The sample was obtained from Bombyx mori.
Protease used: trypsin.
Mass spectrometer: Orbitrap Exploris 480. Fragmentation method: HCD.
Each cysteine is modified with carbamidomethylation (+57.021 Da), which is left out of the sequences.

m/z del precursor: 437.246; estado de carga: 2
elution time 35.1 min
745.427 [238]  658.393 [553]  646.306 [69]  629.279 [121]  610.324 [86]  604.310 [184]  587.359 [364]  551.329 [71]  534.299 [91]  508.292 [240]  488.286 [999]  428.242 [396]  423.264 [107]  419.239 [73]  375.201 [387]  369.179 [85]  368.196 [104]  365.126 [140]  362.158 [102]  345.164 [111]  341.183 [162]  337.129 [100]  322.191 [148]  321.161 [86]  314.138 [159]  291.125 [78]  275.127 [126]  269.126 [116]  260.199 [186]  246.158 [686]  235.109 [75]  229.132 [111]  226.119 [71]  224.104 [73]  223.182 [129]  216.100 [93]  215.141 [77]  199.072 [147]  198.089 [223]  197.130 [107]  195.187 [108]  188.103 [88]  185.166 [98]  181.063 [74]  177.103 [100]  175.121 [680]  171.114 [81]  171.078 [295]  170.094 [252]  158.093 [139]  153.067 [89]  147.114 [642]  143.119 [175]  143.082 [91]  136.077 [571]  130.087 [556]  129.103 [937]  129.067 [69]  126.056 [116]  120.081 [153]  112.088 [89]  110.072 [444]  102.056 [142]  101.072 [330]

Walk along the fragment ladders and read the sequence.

Neutral mass 872.477 Da (precursor m/z 437.246, 2+).

Reading the y ions from the C-terminus, with water plus a proton (19.018) as the start:
y1 175.121: +156.103 = R
y2 246.158: +71.037 = A
y3 375.201: +129.043 = E
y4 488.286: +113.085 = L/I
y5 587.359: +99.073 = V
y6 658.393: +71.034 = A
y7 745.427: +87.034 = S
Taking the last y ion from MH+ leaves 128.06 = Q

Matched peptide: QSAVLEAR. Calculated mass: 872.472 Da. Caveat: nothing in these steps tells L from I.

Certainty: 0.99
Labelled peaks: {"a1": 101.072, "imm(E)": 102.056, "imm(R-17)": 112.088, "internal AV-28": 143.119, "y1-17": 158.093, "internal AV": 171.114, "y1": 175.121, "a2": 188.103, "b2-18": 198.089, "b2-17": 199.072, "b2": 216.100, "y2-17": 229.132, "y2": 246.158, "b3-18": 269.126, "b4-18": 368.196, "b4-17": 369.179, "y3": 375.201, "precursor-18^2+": 428.242, "y4": 488.286, "y5": 587.359, "b6-18": 610.324, "y6": 658.393, "y7": 745.427}